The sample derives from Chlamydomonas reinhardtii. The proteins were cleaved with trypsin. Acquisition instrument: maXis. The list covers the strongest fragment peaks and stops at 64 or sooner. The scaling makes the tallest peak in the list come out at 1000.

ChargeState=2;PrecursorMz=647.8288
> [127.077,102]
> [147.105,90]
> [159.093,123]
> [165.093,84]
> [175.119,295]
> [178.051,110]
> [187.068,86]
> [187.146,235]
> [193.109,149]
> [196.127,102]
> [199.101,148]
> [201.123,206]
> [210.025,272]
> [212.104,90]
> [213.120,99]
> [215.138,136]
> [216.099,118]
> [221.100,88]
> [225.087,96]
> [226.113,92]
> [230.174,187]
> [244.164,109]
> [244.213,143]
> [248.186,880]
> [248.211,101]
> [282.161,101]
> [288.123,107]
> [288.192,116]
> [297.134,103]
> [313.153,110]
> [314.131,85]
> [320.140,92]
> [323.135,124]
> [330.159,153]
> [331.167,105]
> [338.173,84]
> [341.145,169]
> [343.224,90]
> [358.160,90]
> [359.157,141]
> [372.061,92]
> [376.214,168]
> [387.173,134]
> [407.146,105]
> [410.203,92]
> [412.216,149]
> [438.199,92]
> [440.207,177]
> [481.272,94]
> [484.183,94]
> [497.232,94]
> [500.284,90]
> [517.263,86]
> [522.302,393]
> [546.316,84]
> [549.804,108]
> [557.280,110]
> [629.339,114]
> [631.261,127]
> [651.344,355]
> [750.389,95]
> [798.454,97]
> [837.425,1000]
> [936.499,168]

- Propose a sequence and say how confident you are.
  * AGETVWEAYLR 90%

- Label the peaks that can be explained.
  837.425 = y6, 522.302 = y4, 651.344 = y5, 175.119 = y1, 440.207 = b5-H2O, 341.145 = b4-H2O, 936.499 = y7, 359.157 = b4, 159.093 = Imm-W

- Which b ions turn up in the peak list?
  b4.

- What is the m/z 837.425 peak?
  m/z 837.425 is identified as y6, representing the last 6 residues (WEAYLR), charge 1+.

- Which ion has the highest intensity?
  Ion: y6. m/z: 837.425. Corresponds to the last 6 residues (WEAYLR), charge 1+.